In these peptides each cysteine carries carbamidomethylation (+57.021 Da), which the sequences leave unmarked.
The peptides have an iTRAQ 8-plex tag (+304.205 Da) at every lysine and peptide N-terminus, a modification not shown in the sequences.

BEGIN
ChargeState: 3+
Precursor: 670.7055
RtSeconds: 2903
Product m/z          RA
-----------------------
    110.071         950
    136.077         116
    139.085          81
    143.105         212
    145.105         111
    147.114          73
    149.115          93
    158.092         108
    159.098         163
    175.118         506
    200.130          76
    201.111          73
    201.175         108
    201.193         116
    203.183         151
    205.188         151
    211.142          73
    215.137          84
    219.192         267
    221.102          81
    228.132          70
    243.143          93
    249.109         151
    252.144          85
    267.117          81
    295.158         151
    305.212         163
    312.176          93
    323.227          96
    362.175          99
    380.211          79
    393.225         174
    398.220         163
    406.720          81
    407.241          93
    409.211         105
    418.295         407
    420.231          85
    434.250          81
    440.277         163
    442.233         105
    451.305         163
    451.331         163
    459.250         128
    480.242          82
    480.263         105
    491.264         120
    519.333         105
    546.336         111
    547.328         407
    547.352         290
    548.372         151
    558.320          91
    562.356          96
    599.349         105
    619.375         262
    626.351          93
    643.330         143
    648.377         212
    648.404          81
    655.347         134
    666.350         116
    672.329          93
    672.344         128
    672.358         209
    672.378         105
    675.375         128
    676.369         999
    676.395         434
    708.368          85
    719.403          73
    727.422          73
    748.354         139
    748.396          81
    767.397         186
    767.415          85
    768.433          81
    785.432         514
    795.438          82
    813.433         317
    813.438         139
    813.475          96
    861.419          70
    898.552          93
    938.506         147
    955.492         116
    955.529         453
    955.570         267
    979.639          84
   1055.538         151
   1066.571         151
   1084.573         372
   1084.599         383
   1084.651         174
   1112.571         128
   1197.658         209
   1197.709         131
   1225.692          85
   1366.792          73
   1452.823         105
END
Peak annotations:
mz,ion
175.118,y1
312.176,y2
459.250,y3
558.320,y4
672.358,y5
785.432,y6
393.225,y6^2
955.529,y8
1084.599,y9
1197.658,y10
599.349,y10^2
418.295,b1
676.369,b3
813.438,b4
1112.571,b7
1225.692,b8
1452.823,b10
158.092,y1-17
938.506,y8-17
1066.571,y9-18
795.438,b4-18
398.220,b4-18^2
648.377,a3
110.071,imm. H
305.212,intact tag
Interpretation: LEEHLEGIINVFHR
Probability correct: 99%
Also possible: n/a
Theoretical neutral mass: 2009.1001 Da
Error: -2.7 ppm
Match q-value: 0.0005
Source protein: EF-hand domain-containing protein (S100A12, A0ABI7X1Z7)
Observed mass: 2009.095 Da
Stretches of unproven order: none

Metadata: The sample comes from Felis catus. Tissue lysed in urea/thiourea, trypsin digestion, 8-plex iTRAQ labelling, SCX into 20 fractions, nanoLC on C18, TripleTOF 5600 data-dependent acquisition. Experimental condition: time: 7 days post-infection. The protein sample was treated with trypsin for digestion. The peptides were measured on TripleTOF 5600.